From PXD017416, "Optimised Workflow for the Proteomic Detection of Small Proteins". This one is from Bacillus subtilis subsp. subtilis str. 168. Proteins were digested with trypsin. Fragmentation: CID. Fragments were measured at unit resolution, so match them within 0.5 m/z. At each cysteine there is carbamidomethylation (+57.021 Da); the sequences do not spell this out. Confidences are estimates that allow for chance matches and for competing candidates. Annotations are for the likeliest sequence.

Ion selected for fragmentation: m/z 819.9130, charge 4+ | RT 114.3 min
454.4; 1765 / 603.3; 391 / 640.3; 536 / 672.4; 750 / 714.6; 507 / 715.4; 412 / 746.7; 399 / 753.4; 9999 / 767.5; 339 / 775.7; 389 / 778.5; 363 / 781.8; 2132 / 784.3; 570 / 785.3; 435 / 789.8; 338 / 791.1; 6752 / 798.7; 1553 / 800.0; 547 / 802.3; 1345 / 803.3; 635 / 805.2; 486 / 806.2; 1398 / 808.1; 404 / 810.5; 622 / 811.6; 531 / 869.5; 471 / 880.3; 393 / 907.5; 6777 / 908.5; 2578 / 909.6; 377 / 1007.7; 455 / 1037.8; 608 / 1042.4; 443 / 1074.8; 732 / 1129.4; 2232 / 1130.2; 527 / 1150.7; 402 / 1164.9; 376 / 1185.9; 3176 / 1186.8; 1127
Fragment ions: nothing assigned
Peptide call: no peptide assigned
Measured neutral mass: 3275.623 Da